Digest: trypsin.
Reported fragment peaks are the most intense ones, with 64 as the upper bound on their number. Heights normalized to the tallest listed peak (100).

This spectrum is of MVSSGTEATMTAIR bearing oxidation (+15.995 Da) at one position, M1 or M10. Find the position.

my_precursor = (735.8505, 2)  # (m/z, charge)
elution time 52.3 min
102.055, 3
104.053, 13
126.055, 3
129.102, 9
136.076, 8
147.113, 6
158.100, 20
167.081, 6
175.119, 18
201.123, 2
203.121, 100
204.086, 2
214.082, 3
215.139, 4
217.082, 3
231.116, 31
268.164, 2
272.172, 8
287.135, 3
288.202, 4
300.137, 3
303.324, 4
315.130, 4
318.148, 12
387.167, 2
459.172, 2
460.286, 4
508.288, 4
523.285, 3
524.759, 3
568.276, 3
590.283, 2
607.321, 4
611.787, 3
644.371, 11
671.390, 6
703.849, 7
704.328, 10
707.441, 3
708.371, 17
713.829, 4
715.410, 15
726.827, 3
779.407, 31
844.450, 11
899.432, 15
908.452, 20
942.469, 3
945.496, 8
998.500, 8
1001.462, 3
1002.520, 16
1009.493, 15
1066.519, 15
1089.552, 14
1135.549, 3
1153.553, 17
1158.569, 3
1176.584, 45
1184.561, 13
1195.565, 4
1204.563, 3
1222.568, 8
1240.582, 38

b2+ at 231.116, y7+ at 779.407 and y12+ at 1240.582: consistent with M10, not with M1. Modified at M10: MVSSGTEATM[+15.9949]TAIR.

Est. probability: 99%
Assignments: 203.12 a2+, 1176.58 y12-CH4SO+, 1240.58 y12+, 779.41 y7+, 231.12 b2+, 908.45 y8+, 175.12 y1+, 1153.55 y11+, 708.37 y6+, 1002.52 y10-CH4SO+, 1066.52 y10+, 1009.49 y9+, 715.41 y7-CH4SO+, 1089.55 y11-CH4SO+, 104.05 imm(M), 318.15 b3+, 644.37 y6-CH4SO+, 844.45 y8-CH4SO+, 945.50 y9-CH4SO+, 1222.57 y12-H2O+, 703.85 prec-CH4SO++, 460.29 y4+, 288.20 y2+, 607.32 y5+, 1135.55 y11-H2O+, 524.76 y10-H2O++, 611.79 y12-H2O++, 102.06 imm(E), 568.28 y11-H2O++, 300.14 b3-H2O+, 387.17 b4-H2O+